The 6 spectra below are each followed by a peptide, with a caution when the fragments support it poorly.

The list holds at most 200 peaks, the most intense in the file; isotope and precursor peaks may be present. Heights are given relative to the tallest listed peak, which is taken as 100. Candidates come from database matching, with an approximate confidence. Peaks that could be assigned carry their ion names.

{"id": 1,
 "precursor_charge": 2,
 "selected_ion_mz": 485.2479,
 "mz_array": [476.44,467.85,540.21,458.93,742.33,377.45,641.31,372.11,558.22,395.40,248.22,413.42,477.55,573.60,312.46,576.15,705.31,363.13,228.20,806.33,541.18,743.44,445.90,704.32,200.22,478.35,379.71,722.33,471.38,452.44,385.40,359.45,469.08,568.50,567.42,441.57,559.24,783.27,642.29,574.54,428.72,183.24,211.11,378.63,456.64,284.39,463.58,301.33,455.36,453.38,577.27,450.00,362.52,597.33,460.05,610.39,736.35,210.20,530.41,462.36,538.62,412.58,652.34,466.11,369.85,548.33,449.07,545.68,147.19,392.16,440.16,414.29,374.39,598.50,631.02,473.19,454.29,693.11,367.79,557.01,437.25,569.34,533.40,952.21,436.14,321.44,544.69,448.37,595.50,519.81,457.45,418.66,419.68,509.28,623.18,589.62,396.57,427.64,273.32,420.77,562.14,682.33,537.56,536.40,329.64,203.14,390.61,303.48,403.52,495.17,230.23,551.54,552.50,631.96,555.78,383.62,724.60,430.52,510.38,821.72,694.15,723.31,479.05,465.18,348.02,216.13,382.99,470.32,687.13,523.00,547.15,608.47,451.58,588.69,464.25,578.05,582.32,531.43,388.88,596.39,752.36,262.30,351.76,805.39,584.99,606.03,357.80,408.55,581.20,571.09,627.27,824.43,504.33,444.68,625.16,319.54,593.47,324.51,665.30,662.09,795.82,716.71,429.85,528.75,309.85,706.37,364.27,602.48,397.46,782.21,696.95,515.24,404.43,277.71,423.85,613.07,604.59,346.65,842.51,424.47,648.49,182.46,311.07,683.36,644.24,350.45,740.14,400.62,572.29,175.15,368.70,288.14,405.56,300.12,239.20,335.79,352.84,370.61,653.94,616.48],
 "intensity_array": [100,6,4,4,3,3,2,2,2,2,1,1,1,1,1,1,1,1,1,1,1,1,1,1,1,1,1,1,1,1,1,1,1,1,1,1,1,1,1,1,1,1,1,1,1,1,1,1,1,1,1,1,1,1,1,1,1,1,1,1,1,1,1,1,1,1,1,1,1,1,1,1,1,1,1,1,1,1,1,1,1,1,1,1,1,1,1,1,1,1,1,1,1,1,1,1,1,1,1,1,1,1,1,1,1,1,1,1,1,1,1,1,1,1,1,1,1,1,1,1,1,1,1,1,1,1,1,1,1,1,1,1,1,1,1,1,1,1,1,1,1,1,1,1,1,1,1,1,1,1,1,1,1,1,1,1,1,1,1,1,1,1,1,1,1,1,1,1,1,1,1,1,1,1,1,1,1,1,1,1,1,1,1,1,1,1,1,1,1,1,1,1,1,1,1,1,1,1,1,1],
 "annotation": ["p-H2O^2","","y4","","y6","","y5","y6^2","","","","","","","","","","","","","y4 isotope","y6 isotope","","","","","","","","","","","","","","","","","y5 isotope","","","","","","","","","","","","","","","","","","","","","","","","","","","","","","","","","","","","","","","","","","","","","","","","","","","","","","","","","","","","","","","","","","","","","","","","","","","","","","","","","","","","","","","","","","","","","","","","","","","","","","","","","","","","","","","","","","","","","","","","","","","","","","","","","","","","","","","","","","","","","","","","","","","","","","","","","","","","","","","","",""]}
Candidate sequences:
- QVTTYETK, probable, 95%
Molecular formula: C42H68N10O16 | Backbone bonds with an ion: 3 of 7 | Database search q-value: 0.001 | Precursor neutral mass: 968.481 Da

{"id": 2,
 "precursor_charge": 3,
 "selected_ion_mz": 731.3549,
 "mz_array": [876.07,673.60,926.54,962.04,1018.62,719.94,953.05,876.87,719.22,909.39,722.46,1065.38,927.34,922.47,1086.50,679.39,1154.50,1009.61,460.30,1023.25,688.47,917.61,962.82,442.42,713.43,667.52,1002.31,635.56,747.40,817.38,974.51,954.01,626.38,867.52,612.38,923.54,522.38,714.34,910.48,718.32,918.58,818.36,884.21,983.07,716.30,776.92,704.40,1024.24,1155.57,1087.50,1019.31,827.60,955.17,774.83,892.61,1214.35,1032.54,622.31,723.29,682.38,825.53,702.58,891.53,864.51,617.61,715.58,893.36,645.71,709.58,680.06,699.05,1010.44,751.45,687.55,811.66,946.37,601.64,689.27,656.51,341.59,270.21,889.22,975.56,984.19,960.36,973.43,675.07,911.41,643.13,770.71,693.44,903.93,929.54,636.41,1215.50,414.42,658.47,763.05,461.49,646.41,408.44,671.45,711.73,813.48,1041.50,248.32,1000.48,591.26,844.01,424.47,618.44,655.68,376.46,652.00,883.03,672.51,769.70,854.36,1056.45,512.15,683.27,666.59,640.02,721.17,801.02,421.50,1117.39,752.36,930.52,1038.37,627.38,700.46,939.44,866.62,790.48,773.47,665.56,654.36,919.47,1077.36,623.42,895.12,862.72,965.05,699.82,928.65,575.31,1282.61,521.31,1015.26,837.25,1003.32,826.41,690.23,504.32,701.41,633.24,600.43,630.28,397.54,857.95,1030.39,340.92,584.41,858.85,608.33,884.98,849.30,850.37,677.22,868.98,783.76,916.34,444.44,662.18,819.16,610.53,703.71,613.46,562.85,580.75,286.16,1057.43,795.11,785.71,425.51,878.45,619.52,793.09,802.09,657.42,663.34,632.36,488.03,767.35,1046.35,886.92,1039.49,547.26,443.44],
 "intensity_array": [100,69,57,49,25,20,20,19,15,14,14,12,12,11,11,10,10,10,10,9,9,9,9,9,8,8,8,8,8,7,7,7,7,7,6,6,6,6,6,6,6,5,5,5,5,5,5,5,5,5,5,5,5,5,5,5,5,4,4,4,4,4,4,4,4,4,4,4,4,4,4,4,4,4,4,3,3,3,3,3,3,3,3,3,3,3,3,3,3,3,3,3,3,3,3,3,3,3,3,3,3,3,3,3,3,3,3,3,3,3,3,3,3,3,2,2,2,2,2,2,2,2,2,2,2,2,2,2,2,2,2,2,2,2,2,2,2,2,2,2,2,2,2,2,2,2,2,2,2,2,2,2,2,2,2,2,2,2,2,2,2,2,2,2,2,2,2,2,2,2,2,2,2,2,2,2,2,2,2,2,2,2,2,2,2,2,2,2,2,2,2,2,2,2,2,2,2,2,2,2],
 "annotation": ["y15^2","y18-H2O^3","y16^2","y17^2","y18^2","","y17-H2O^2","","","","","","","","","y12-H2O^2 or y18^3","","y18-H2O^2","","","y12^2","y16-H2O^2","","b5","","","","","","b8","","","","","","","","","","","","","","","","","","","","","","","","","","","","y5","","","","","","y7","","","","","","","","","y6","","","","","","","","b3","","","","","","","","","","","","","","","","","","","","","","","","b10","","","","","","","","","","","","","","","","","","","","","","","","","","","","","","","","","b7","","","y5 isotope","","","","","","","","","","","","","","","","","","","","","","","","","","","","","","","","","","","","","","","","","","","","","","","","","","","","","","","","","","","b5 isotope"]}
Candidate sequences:
- GVLATPDYSHTGELETLNM(+15.99)K, probable, 95%
Molecular formula: C94H150N24O34S | Backbone bonds with an ion: 10 of 19 | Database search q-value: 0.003 | Precursor neutral mass: 2191.043 Da

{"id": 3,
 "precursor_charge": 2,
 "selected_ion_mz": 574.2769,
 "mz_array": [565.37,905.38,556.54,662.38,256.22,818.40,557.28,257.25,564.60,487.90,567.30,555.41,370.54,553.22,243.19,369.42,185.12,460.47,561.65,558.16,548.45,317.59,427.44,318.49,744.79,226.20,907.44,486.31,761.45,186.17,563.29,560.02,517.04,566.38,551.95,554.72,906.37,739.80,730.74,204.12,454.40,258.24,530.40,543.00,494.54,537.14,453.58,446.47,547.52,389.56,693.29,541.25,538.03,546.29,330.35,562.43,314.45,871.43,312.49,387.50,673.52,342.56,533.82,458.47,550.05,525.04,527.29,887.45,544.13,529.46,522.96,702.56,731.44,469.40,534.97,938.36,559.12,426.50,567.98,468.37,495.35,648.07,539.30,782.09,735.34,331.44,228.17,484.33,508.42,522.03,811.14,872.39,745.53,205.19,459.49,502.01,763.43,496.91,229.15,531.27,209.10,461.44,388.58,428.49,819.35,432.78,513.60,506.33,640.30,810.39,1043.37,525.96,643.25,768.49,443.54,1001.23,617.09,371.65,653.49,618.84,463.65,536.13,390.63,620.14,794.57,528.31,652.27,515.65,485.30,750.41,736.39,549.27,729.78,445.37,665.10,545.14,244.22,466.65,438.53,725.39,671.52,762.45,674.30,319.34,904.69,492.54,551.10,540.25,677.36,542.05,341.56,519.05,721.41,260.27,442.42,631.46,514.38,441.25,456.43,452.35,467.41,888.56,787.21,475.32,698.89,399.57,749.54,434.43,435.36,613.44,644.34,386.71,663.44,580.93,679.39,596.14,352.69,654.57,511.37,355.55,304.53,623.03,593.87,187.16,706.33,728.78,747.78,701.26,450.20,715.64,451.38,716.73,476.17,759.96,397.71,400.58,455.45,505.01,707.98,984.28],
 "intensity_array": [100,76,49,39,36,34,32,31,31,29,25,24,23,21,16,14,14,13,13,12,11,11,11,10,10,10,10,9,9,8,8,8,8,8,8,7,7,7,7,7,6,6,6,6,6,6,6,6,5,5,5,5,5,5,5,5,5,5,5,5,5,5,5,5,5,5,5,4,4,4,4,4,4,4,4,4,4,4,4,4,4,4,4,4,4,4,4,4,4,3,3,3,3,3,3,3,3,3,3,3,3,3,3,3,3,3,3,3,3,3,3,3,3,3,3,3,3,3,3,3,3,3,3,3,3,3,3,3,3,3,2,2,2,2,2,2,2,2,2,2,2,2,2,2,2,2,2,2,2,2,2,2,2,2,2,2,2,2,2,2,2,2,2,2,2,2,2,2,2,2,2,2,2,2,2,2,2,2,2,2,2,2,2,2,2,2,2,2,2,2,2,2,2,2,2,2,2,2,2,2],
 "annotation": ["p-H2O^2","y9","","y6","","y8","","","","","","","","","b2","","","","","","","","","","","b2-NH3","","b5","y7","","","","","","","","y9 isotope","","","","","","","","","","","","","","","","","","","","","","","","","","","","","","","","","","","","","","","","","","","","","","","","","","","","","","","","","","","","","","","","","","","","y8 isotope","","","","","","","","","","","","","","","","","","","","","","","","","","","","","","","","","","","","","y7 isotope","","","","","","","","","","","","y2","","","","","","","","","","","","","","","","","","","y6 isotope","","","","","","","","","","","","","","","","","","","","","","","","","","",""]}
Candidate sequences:
- NQSGVSEDALK, possible, 55%
Precursor neutral mass: 1146.539 Da

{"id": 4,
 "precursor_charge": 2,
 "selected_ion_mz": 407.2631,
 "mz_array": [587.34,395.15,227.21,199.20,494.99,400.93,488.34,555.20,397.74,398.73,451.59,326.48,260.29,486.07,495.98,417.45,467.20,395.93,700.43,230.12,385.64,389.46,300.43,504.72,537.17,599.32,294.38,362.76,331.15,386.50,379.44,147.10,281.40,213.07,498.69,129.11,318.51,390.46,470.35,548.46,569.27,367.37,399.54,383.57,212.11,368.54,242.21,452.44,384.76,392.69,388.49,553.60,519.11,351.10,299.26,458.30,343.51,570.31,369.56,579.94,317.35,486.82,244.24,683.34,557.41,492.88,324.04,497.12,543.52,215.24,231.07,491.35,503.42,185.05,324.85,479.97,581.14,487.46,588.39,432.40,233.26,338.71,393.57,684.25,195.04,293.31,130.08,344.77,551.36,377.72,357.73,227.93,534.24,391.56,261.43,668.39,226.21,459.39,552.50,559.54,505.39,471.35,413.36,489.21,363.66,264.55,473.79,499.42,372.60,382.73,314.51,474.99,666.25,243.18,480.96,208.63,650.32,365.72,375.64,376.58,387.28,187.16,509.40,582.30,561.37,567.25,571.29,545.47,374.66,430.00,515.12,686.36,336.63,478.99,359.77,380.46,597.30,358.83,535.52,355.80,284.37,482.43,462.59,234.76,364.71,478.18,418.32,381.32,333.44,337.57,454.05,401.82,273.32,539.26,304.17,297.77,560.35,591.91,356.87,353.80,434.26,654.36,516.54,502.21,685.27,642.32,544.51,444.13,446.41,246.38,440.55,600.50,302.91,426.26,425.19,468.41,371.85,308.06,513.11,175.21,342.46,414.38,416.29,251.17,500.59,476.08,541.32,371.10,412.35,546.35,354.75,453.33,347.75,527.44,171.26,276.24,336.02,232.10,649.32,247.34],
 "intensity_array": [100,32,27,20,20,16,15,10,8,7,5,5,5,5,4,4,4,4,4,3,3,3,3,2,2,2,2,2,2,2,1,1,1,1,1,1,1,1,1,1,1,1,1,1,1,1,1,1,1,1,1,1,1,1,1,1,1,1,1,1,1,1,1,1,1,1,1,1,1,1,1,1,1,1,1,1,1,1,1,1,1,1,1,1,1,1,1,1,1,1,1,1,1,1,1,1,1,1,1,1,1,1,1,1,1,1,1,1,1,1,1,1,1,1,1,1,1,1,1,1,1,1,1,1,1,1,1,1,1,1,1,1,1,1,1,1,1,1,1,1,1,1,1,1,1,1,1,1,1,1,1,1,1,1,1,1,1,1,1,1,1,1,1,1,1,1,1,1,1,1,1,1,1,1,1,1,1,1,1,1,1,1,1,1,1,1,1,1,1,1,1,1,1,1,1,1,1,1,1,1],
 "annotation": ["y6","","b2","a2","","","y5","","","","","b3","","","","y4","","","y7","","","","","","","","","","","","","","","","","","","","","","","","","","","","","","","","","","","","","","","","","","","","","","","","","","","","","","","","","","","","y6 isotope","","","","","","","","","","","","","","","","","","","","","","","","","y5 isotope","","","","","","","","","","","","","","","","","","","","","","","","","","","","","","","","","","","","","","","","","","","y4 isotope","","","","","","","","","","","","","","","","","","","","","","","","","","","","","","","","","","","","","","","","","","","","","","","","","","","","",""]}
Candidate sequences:
- ILVAVNGK, probable, 90%
Molecular formula: C37H68N10O10 | Backbone bonds with an ion: 4 of 7 | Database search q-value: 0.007 | Precursor neutral mass: 812.512 Da

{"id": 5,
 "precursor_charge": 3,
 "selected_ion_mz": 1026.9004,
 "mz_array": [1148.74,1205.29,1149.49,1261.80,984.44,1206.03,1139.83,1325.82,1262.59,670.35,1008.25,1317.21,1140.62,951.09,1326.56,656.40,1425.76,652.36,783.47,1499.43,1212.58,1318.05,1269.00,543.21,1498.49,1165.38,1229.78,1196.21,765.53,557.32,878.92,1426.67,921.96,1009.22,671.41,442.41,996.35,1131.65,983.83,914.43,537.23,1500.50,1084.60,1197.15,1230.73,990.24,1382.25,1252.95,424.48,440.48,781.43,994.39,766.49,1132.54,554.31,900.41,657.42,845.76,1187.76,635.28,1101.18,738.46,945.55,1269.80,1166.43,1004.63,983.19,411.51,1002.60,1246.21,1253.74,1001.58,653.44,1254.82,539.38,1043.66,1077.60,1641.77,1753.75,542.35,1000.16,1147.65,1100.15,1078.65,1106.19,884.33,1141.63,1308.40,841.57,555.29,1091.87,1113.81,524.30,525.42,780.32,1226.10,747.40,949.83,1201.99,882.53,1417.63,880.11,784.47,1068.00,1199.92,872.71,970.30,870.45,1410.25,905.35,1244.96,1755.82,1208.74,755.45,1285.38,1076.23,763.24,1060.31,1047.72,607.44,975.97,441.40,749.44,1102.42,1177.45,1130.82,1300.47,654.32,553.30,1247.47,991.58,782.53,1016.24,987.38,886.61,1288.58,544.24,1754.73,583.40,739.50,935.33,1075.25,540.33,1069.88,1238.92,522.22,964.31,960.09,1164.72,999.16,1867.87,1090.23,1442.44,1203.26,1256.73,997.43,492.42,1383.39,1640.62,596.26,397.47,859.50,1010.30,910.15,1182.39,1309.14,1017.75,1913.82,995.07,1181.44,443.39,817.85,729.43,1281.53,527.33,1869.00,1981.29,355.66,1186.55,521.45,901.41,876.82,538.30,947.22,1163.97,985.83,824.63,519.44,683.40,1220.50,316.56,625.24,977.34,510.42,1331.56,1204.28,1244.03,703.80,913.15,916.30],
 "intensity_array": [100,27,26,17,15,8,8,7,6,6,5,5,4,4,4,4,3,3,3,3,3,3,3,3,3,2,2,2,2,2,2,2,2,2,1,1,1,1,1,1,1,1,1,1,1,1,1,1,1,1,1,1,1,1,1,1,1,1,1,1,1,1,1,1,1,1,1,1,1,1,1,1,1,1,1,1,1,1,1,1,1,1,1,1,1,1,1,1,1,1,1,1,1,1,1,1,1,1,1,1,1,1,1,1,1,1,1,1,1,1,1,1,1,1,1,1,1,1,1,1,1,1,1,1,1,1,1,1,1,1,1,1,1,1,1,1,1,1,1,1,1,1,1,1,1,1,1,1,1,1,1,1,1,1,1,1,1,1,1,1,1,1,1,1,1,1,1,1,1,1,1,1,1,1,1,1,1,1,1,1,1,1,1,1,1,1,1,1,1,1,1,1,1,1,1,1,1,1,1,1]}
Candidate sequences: none found
Precursor neutral mass: 3077.679 Da

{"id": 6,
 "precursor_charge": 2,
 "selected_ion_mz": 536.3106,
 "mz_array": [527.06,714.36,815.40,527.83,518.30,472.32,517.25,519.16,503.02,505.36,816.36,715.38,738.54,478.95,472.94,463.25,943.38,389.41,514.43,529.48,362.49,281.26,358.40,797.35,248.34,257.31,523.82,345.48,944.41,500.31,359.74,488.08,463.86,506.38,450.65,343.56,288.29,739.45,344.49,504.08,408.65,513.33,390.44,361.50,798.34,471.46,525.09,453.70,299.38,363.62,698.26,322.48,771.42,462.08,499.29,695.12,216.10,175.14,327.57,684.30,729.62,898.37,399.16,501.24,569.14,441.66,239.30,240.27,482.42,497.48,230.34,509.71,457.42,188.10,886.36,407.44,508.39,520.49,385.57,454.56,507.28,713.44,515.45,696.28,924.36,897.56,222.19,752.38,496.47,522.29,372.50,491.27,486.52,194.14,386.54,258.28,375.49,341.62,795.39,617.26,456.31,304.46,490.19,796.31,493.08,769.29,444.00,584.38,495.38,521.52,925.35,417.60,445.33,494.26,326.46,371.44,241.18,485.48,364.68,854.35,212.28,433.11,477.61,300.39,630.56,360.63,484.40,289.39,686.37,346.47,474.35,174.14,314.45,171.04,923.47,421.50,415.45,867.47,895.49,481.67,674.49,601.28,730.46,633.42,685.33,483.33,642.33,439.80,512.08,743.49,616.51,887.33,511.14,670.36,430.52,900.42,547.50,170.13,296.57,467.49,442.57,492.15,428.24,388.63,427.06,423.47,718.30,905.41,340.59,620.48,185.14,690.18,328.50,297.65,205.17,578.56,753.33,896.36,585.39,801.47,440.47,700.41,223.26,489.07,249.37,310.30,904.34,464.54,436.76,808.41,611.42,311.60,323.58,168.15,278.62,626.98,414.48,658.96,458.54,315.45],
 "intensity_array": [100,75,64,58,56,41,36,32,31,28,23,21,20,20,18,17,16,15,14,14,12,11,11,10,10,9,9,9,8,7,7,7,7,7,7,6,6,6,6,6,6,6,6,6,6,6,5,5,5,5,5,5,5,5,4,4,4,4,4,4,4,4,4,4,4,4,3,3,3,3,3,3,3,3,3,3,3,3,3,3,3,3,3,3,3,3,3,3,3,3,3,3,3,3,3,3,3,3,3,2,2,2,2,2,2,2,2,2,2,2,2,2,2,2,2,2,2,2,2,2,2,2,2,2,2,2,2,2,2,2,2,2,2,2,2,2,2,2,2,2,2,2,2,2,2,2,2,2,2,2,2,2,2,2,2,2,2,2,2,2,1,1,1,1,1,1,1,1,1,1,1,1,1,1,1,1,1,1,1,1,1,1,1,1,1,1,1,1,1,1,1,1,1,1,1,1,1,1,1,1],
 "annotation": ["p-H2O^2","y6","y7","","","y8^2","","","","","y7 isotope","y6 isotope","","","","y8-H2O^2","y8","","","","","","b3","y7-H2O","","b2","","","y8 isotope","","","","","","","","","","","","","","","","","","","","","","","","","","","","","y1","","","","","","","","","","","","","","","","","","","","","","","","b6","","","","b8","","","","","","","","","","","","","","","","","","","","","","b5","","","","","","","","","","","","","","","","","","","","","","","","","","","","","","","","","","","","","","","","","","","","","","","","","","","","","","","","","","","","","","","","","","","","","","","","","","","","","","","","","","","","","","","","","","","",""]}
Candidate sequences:
- KKTPEELAR, probable, 90%
Molecular formula: C46H82N14O15 | Backbone bonds with an ion: 6 of 8 | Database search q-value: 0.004 | Precursor neutral mass: 1070.607 Da

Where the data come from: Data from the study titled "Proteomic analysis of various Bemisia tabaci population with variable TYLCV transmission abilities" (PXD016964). Derived from Bemisia tabaci. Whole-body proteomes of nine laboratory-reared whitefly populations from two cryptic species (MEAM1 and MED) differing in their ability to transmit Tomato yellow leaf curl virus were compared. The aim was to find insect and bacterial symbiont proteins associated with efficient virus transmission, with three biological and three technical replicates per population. Adults ground in liquid nitrogen, TCA-acetone precipitation, urea solubilisation, DTT reduction, MMTS blocking, trypsin digestion, SPE desalting; nanoLC C18 on LTQ Orbitrap Velos, top-10 DDA, triplicate injections with blanks. Recorded for this sample: material: whole adult insects; medium: cotton seedlings. Enzyme used for proteolysis: trypsin. Spectra were acquired on LTQ Orbitrap Velos. Fragment masses are of low resolution, good to about 0.5 m/z.